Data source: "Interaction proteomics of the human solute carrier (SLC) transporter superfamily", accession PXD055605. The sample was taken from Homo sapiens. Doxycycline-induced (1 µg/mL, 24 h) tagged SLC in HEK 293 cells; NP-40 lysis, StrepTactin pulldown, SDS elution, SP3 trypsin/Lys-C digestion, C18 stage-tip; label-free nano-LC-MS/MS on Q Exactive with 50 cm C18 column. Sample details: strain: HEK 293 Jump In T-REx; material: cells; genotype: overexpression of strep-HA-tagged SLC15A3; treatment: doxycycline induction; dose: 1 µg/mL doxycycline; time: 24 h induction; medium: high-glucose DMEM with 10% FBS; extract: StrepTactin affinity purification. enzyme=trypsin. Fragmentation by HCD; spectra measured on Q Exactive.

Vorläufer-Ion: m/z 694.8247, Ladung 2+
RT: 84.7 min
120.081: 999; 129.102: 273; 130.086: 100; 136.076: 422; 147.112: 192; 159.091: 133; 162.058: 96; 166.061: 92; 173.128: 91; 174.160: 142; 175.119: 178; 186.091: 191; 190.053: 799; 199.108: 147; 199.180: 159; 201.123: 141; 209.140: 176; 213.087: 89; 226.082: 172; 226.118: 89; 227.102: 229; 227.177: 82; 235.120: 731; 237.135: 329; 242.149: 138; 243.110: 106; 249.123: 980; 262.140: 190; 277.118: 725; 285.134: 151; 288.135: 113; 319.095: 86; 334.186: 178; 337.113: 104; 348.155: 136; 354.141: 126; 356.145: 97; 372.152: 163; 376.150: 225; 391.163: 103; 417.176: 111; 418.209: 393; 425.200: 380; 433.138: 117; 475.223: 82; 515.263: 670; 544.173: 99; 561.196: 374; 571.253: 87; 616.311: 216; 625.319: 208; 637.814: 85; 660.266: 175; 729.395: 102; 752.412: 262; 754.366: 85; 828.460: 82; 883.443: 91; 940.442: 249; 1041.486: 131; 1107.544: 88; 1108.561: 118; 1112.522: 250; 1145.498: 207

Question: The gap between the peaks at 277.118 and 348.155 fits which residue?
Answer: The gap is 71.037, which matches alanine (A), residue mass 71.037.

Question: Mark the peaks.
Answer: 147.112 is y1+ +K, 262.140 is y2+ +D, 425.200 is y3+ +Y, 625.319 is y5+ +TV, 754.366 is y6+ +E, 940.442 is y7+ +W, 1041.486 is y8+ +T, 1112.522 is y9+ +A, 277.118 is b2+ +FE, 348.155 is b3+ +A, 129.102 is y1-H2O+, 130.086 is y1-NH3+, 249.123 is a2+, 417.176 is internal TWE, 120.081 is Imm-F, 136.076 is Imm-Y, 159.091 is Imm-W

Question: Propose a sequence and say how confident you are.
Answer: FEATWETVYDK 0.99

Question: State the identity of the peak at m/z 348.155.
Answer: It is b3+ at m/z 348.155: the first 3 residues (FEA), charge 1+.

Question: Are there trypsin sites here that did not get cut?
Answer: Count: 0.